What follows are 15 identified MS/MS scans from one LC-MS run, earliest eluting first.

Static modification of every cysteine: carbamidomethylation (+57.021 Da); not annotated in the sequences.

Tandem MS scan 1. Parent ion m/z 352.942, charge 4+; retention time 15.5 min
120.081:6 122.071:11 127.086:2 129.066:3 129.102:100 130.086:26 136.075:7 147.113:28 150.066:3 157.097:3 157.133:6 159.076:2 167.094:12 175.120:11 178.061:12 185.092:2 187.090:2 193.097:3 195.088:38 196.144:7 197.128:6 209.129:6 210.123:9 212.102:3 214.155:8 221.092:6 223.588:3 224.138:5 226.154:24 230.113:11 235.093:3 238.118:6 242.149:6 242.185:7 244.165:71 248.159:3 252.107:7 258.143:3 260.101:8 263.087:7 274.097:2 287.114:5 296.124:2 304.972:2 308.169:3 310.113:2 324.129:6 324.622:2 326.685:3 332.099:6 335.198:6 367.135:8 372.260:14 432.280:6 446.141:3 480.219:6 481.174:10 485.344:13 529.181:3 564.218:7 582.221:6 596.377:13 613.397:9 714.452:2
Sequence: LGHGDNTTQLKPK
ID confidence: 99%
Peak identities: 147.113 y1, 244.165 y2, 372.260 y3, 485.344 y4, 613.397 y5, 714.452 y6, 308.169 b3, 480.219 b5, 129.102 y1-H2O, 130.086 y1-NH3, 226.154 y2-H2O, 596.377 y5-NH3, 252.107 int(GHG), 310.113 int(HGD), 367.135 int(GHGD)

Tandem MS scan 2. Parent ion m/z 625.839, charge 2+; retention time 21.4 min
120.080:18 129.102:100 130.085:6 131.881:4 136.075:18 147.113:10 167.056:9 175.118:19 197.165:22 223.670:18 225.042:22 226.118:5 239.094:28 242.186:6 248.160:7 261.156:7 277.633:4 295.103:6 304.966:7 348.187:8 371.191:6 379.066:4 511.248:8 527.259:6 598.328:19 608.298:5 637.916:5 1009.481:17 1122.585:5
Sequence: KLLEQQYSNK
ID confidence: 99%
Protein: Mitotic checkpoint serine/threonine-protein kinase BUB1 (Bub1, O08901)
Peak identities: 147.113 y1, 261.156 y2, 348.187 y3, 511.248 y4, 1122.585 y9, 242.186 b2, 129.102 y1-H2O, 130.085 y1-NH3, 371.191 int(LEQ), 136.075 immonium Y

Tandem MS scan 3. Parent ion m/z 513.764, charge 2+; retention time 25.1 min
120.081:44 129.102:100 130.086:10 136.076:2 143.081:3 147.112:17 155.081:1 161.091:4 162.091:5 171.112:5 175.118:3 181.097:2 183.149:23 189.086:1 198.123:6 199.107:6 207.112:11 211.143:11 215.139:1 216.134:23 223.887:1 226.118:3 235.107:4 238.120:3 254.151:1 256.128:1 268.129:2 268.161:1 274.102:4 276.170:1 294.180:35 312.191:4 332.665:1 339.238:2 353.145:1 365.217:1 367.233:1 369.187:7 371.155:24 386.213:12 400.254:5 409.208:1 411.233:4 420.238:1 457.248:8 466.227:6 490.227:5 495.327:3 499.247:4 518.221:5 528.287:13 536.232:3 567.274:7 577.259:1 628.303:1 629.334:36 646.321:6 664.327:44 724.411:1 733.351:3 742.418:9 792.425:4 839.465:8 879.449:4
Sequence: FSKPTGDFK
ID confidence: 99%
Protein: Nuclear pore complex protein Nup153 (Nup153, E9Q3G8)
Peak identities: 147.112 y1, 294.180 y2, 409.208 y3, 466.227 y4, 567.274 y5, 664.327 y6, 332.665 y6²⁺, 792.425 y7, 879.449 y8, 235.107 b2, 733.351 b7, 129.102 y1-H2O, 130.086 y1-NH3, 276.170 y2-H2O, 646.321 y6-H2O, 207.112 a2, 256.128 int(PTG), 274.102 int(TGD), 371.155 int(PTGD), 518.221 int(PTGDF), 120.081 immonium F
Probably co-isolated: STPLTAAPGGR (2+), giving 175.118 y1, 189.086 b2, 386.213 y4, 457.248 y5, 528.287 y6, 629.334 y7, 742.418 y8, 839.465 y9

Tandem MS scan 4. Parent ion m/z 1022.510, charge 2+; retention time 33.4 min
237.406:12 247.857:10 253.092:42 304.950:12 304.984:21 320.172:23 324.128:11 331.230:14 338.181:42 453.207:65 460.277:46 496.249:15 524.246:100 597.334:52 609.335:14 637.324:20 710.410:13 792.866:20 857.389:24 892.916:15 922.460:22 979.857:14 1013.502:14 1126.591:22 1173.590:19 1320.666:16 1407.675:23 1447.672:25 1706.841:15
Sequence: SLHDALSGHTSNNIHEAIK
ID confidence: 99%
Protein: Elongator complex protein 3 (Elp3, Q9CZX0)
Peak identities: 331.230 y3, 460.277 y4, 597.334 y5, 710.410 y6, 1126.591 y10, 1320.666 y12, 1407.675 y13, 1706.841 y16, 922.460 y17²⁺, 338.181 b3, 453.207 b4, 524.246 b5, 637.324 b6, 1447.672 b14, 792.866 b15²⁺, 857.389 b16²⁺, 892.916 b17²⁺, 320.172 b3-H2O, 496.249 a5, 609.335 a6, 1013.502 prec-H2O²⁺, 253.092 int(HD), 324.128 int(HDA)

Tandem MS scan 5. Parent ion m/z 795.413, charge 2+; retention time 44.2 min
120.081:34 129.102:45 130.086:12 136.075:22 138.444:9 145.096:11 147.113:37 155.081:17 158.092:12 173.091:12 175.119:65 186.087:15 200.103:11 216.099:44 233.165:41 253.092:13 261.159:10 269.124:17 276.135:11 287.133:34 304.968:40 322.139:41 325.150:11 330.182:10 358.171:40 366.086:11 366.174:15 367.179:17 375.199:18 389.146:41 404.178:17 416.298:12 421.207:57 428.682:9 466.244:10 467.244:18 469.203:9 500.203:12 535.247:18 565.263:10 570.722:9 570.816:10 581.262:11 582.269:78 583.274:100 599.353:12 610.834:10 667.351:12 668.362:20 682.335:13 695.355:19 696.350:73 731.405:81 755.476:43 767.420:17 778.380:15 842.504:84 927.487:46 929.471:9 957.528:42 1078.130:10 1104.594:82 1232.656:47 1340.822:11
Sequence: ATNAQFDSPEILKR
ID confidence: 99%
Peak identities: 175.119 y1, 416.298 y3, 755.476 y6, 842.504 y7, 957.528 y8, 1104.594 y9, 1232.656 y10, 173.091 b2, 287.133 b3, 358.171 b4, 158.092 y1-NH3, 155.081 b2-H2O, 269.124 b3-H2O, 469.203 b5-NH3, 145.096 a2, 120.081 immonium F

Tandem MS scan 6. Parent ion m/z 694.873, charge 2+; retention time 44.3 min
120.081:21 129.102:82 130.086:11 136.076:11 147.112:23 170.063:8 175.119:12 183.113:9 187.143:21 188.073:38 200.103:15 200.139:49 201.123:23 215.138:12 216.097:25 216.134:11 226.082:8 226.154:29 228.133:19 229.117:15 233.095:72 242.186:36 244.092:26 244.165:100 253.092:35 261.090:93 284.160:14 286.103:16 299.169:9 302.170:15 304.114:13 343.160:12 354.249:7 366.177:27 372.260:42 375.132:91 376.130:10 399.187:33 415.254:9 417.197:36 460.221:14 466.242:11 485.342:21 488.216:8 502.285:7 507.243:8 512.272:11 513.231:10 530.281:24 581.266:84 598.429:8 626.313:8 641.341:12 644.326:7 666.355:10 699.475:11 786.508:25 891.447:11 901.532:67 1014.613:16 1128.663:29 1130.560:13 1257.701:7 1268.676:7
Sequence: MENIDSTILKPK
ID confidence: 99%
Protein: HORMA domain-containing protein 1 (Hormad1, Q9D5T7)
Peak identities: 147.112 y1, 244.165 y2, 372.260 y3, 485.342 y4, 598.429 y5, 699.475 y6, 786.508 y7, 901.532 y8, 1014.613 y9, 1128.663 y10, 1257.701 y11, 261.090 b2, 375.132 b3, 488.216 b4, 129.102 y1-H2O, 130.086 y1-NH3, 226.154 y2-H2O, 354.249 y3-H2O, 233.095 a2, 460.221 a4, 284.160 int(STI-H2O), 286.103 int(DST-H2O), 302.170 int(STI), 304.114 int(DST), 343.160 int(NID), 415.254 int(STIL), 417.197 int(IDST)

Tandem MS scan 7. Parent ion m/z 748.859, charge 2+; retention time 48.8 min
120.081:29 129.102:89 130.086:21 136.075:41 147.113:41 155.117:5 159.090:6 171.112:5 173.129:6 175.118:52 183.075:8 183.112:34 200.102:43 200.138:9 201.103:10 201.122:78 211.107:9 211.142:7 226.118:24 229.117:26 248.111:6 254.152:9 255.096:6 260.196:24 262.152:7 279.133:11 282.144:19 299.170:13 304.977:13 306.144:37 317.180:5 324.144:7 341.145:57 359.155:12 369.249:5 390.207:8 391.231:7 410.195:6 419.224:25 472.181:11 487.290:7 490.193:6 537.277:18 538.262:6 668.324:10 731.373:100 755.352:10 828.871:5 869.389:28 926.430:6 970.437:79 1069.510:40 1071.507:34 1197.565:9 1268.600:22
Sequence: EVAQVTNSMFGASR
ID confidence: 99%
Protein: Isoform 2 of CCR4-NOT transcription complex subunit 2 (Cnot2, Q8C5L3-2)
Peak identities: 175.118 y1, 262.152 y2, 390.207 y4, 537.277 y5, 668.324 y6, 755.352 y7, 869.389 y8, 970.437 y9, 1069.510 y10, 1197.565 y11, 1268.600 y12, 229.117 b2, 211.107 b2-H2O, 282.144 b3-H2O, 410.195 b4-H2O, 201.122 a2, 299.170 int(VAQ), 120.081 immonium F

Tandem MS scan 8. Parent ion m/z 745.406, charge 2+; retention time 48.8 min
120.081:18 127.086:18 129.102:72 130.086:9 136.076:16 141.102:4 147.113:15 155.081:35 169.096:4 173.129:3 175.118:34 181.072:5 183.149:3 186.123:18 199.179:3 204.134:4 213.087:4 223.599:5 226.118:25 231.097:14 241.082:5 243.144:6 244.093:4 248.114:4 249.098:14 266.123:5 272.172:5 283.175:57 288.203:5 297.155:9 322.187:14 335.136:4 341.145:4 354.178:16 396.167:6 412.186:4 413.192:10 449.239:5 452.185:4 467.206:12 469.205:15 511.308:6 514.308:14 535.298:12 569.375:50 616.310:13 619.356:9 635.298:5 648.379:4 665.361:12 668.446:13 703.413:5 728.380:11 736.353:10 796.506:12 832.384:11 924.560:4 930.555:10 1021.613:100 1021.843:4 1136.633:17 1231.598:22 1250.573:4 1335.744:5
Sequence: GPAQDPQQVPLALR
ID confidence: 99%
Protein: Neurobeachin-like protein 2 (Nbeal2, Q6ZQA0)
Peak identities: 175.118 y1, 288.203 y2, 569.375 y5, 668.446 y6, 796.506 y7, 924.560 y8, 1021.613 y9, 511.308 y9²⁺, 1136.633 y10, 1335.744 y12, 155.081 b2, 226.118 b3, 354.178 b4, 469.205 b5, 452.185 b5-NH3, 127.086 a2, 141.102 int(PA-CO), 169.096 int(PA), 213.087 int(DP), 244.093 int(QD), 297.155 int(PAQ), 341.145 int(QDP)

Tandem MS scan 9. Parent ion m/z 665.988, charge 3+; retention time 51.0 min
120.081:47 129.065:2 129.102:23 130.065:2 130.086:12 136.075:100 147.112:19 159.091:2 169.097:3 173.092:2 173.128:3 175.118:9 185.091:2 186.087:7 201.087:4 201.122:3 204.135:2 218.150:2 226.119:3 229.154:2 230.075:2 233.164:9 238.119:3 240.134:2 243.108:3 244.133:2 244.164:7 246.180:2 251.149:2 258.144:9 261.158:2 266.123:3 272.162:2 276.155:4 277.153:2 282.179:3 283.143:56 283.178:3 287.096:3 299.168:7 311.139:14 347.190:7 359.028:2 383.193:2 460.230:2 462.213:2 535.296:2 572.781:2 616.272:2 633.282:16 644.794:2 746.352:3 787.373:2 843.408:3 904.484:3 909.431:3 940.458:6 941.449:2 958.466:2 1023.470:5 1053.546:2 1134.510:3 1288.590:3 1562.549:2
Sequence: YFLGQVHQNYIGNDAEK
ID confidence: 99%
Protein: GTPase-activating Rap/Ran-GAP domain-like protein 3 (Garnl3, Q3V0G7)
Peak identities: 147.112 y1, 276.155 y2, 347.190 y3, 462.213 y4, 633.282 y6, 909.431 y8, 1023.470 y9, 1288.590 y11, 644.794 y11²⁺, 843.408 y15²⁺, 311.139 b2, 129.102 y1-H2O, 130.086 y1-NH3, 258.144 y2-H2O, 1134.510 y10-NH3, 283.143 a2, 173.092 int(AE-CO), 186.087 int(GQ), 201.087 int(AE), 230.075 int(ND), 233.164 int(FL-CO), 243.108 int(QN), 261.158 int(FL), 266.123 int(HQ), 277.153 int(YI), 287.096 int(GND), 299.168 int(LGQ), 120.081 immonium F, 136.075 immonium Y

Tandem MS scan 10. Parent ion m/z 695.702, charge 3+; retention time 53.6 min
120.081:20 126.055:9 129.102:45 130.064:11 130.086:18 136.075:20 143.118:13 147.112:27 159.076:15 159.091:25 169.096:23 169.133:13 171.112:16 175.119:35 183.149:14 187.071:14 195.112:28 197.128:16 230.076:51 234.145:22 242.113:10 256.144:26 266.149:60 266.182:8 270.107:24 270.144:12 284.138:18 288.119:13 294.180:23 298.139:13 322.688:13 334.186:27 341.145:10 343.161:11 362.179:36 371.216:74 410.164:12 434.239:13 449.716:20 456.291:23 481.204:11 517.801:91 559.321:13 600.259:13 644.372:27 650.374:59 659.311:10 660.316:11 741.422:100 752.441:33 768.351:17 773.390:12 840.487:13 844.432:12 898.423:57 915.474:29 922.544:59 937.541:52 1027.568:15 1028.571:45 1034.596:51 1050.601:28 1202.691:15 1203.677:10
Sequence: DATASATPAPPAPPVPPVSSVR
ID confidence: 90%
Protein: Junction-mediating and regulatory protein (Jmy, A0A0R4J0V4)
Peak identities: 175.119 y1, 644.372 y6, 322.688 y6²⁺, 741.422 y7, 371.216 y7²⁺, 840.487 y8, 937.541 y9, 1034.596 y10, 517.801 y10²⁺, 1202.691 y12, 650.374 y13²⁺, 187.071 b2, 288.119 b3, 270.107 b3-H2O, 341.145 b4-H2O, 600.259 b7-H2O, 768.351 b9-H2O, 159.076 a2, 266.149 int(PAP), 270.144 int(ATP), 294.180 int(PPV), 434.239 int(PAPPA), 559.321 int(PPAPPV)

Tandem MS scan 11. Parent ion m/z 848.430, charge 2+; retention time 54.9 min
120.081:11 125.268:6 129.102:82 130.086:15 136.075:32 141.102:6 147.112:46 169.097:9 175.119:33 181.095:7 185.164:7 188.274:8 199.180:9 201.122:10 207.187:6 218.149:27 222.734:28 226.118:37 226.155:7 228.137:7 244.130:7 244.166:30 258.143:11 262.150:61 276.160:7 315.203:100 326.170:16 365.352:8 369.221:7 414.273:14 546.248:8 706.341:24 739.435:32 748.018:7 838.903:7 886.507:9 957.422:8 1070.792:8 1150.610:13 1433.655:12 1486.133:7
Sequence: TSDKNTYFPLDVPAK
ID confidence: 99%
Protein: Protein ELYS (Ahctf1, Q8CJF7)
Peak identities: 147.112 y1, 218.149 y2, 315.203 y3, 414.273 y4, 739.435 y7, 886.507 y8, 1150.610 y10, 546.248 b5, 957.422 b8, 129.102 y1-H2O, 130.086 y1-NH3, 201.122 y2-NH3, 141.102 int(PA-CO), 169.097 int(PA), 244.130 int(DK), 326.170 int(PLD), 120.081 immonium F, 136.075 immonium Y

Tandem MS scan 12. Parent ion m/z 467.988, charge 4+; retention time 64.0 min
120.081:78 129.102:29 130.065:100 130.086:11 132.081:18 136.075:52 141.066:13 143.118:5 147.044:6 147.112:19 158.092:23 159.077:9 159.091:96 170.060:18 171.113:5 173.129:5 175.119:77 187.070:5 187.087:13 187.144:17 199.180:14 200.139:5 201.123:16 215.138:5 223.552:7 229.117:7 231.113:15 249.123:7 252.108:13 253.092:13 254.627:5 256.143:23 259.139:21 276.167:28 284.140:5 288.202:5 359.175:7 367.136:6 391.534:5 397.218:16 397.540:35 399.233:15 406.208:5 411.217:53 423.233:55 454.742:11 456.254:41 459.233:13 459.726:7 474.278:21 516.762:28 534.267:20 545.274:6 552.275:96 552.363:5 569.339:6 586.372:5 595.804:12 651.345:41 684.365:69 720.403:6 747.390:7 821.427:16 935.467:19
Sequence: RLEGIDHNPWVEFTR
ID confidence: 99%
Protein: Kynurenine--oxoglutarate transaminase 1 (Kyat1, Q8BTY1)
Peak identities: 175.119 y1, 276.167 y2, 423.233 y3, 552.275 y4, 651.345 y5, 399.233 b3, 456.254 b4, 569.339 b5, 684.365 b6, 821.427 b7, 411.217 b7²⁺, 935.467 b8, 516.762 b9²⁺, 158.092 y1-NH3, 259.139 y2-NH3, 406.208 y3-NH3, 534.267 y4-H2O, 459.233 b8-H2O²⁺, 459.726 b8-NH3²⁺, 143.118 int(GI-CO), 159.077 int(EG-CO), 171.113 int(GI), 187.070 int(EG), 201.123 int(ID-CO), 229.117 int(ID), 231.113 int(FT-H2O), 249.123 int(FT), 252.108 int(HN), 253.092 int(DH), 256.143 int(PW-CO), 284.140 int(PW), 367.136 int(DHN), 120.081 immonium F, 159.091 immonium W

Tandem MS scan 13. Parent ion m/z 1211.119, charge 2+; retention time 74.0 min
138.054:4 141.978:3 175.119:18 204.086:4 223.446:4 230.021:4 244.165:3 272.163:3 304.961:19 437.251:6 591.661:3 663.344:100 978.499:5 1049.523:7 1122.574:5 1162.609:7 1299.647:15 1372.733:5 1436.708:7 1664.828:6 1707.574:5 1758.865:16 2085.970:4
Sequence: LLGTSADVDIHHLASLDPEVYR
ID confidence: 90%
Protein: Ubiquitin-protein ligase E3C (Ube3c, Q80U95)
Peak identities: 175.119 y1, 437.251 y3, 663.344 y5, 978.499 y8, 1049.523 y9, 1162.609 y10, 1299.647 y11, 1436.708 y12, 1664.828 y14, 1122.574 b11, 1372.733 b13

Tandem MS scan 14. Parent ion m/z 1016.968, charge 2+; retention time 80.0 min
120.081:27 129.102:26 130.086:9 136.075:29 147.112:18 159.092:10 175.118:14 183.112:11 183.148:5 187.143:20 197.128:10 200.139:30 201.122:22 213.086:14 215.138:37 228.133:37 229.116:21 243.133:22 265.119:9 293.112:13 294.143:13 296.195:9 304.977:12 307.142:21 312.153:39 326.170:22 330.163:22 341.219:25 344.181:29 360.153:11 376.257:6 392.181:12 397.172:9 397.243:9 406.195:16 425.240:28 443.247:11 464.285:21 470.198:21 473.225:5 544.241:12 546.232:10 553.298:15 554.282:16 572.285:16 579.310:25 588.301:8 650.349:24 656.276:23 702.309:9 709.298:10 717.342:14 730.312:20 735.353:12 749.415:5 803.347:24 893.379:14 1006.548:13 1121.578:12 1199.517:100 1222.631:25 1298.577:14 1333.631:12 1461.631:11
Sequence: EVTLEYVPSPDFWYCK
ID confidence: 99%
Protein: RNA binding motif protein 6 (Rbm6, S4R1W5)
Peak identities: 147.112 y1, 307.142 y2, 470.198 y3, 656.276 y4, 803.347 y5, 1199.517 y9, 1298.577 y10, 1461.631 y11, 229.116 b2, 330.163 b3, 443.247 b4, 572.285 b5, 735.353 b6, 129.102 y1-H2O, 130.086 y1-NH3, 312.153 b3-H2O, 425.240 b4-H2O, 554.282 b5-H2O, 717.342 b6-H2O, 201.122 a2, 187.143 int(TL-CO), 197.128 int(VP), 213.086 int(PD), 215.138 int(TL), 243.133 int(LE), 265.119 int(EY-CO), 293.112 int(EY), 326.170 int(TLE-H2O), 344.181 int(TLE), 360.153 int(PDF), 392.181 int(EYV), 406.195 int(LEY), 546.232 int(PDFW), 730.312 int(PSPDFW), 120.081 immonium F, 136.075 immonium Y, 159.092 immonium W

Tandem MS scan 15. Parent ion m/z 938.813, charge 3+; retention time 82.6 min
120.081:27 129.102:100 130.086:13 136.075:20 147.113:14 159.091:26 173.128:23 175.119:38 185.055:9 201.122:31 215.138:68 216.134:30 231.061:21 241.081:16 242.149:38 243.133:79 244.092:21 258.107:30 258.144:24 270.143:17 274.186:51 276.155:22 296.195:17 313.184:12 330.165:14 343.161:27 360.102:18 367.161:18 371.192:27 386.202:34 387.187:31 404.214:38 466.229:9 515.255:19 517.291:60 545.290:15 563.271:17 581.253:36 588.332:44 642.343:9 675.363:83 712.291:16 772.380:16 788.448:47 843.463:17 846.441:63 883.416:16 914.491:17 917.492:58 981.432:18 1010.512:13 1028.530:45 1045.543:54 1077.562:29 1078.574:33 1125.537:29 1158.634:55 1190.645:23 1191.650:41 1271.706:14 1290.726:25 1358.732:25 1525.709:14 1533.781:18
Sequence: LESSKPPGDVDMSLSLLQEISALQEK
ID confidence: 99%
Protein: CAP-Gly domain-containing linker protein 1 (Clip1, Q922J3)
Peak identities: 147.113 y1, 276.155 y2, 404.214 y3, 517.291 y4, 588.332 y5, 675.363 y6, 788.448 y7, 917.492 y8, 1045.543 y9, 1158.634 y10, 1271.706 y11, 1358.732 y12, 243.133 b2, 330.165 b3, 545.290 b5, 642.343 b6, 1010.512 b10, 1125.537 b11, 563.271 b11²⁺, 129.102 y1-H2O, 130.086 y1-NH3, 258.144 y2-H2O, 386.202 y3-H2O, 387.187 y3-NH3, 1028.530 y9-NH3, 1525.709 b15-H2O, 215.138 a2, 173.128 int(SL-CO), 201.122 int(SL), 216.134 int(SK), 242.149 int(LQ), 258.107 int(QE), 313.184 int(SKP), 367.161 int(PPGD), 371.192 int(LQE), 466.229 int(PPGDV), 581.253 int(PPGDVD)

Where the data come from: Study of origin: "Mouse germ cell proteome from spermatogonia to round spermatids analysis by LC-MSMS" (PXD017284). The sample was taken from Mus musculus. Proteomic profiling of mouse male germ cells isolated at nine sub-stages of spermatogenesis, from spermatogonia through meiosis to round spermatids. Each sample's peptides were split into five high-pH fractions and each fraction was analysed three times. Experimental condition: material: male germ cells; fraction: fraction 3. Digestion enzyme: trypsin. Spectra were recorded on Q Exactive HF using HCD fragmentation.